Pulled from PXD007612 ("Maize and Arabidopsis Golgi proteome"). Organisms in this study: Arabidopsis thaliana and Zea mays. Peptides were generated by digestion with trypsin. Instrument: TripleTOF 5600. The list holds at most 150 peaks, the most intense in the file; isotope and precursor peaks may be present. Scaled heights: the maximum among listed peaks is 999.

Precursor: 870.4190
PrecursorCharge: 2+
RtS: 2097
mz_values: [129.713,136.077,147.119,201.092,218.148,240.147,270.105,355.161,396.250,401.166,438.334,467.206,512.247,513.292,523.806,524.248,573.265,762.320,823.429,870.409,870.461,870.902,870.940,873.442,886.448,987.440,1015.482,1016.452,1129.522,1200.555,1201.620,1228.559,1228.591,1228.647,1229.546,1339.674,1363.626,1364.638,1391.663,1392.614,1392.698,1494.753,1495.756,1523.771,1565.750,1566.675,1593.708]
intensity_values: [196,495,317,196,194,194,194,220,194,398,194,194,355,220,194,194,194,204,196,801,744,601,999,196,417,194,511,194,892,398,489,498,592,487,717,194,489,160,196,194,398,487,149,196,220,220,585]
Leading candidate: (ac)-ASAELSREENVYMAK
Assignment confidence: 99%
Runners-up: nothing close
Mods: acetylation on the N-terminus | Elemental formula: C73H118N20O27S | Theoretical neutral mass: 1738.8196 Da | Precursor error: +2.2 ppm | Intensity explained: 33% | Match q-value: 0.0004 | Order not shown by the fragments: A1-S2, A3-E4, L5-E8
Peaks accounted for:
mz,ion
1129.522,b10
1228.591,b11
1593.708,b14
1015.482,b9
136.077,immonium Y
886.448,b8
401.166,b4
512.247,y4
147.119,y1
1565.750,a14
201.092,b2
1391.663,b12
218.148,y2
1339.674,y11